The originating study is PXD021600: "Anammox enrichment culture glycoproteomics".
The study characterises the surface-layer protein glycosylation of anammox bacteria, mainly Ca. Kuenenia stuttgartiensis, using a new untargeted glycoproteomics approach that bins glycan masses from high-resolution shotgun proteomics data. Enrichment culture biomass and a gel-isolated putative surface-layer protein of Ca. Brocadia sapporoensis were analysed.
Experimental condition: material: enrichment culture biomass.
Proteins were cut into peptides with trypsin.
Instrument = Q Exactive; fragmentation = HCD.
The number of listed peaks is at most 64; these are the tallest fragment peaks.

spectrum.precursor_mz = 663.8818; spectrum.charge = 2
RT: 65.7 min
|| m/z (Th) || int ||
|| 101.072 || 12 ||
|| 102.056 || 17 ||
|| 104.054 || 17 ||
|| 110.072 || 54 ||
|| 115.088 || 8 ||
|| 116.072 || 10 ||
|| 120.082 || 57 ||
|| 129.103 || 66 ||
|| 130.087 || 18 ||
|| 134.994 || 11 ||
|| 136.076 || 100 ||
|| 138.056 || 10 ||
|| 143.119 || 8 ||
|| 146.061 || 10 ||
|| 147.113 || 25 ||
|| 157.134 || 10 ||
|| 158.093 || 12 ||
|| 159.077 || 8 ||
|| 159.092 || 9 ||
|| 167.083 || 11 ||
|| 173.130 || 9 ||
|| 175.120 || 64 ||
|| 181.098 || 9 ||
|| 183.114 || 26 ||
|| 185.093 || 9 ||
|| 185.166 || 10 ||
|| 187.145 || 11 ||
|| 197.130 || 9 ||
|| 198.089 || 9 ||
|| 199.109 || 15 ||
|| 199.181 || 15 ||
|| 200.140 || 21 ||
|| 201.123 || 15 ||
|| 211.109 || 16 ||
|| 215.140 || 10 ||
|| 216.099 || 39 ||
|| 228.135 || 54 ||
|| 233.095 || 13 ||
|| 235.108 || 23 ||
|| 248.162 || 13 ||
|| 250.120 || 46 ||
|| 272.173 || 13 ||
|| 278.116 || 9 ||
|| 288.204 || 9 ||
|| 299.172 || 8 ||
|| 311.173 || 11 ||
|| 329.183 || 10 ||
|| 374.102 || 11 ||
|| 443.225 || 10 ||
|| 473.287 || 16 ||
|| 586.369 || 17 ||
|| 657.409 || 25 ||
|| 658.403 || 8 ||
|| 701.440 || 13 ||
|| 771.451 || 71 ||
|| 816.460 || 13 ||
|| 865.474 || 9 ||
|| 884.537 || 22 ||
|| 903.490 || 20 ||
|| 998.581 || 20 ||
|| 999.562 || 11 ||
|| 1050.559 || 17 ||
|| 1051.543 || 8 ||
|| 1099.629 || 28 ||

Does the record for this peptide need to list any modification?
None.

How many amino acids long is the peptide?
Number of residues: 12.

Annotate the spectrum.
[(175.120, "y1 +R"), (288.204, "y2 +L"), (473.287, "y4 +NA"), (586.369, "y5 +L"), (657.409, "y6 +A"), (771.451, "y7 +N"), (884.537, "y8 +I"), (998.581, "y9 +N"), (1099.629, "y10 +T"), (228.135, "b2 +IN"), (329.183, "b3 +T"), (443.225, "b4 +N"), (158.093, "y1-17"), (211.109, "b2-17"), (311.173, "b3-18"), (200.140, "a2"), (299.172, "int INA")]

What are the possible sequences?
INTNINALNALR (99%)

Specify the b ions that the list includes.
b2, b3 and b4.

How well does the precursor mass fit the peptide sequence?
Calculated m/z: 663.8781; error: +5.6 ppm.

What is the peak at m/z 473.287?
m/z 473.287, ion y4, the last 4 residues (NALR), charge 1+.

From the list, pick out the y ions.
y1, y2, y4, y5, y6, y7, y8, y9 and y10.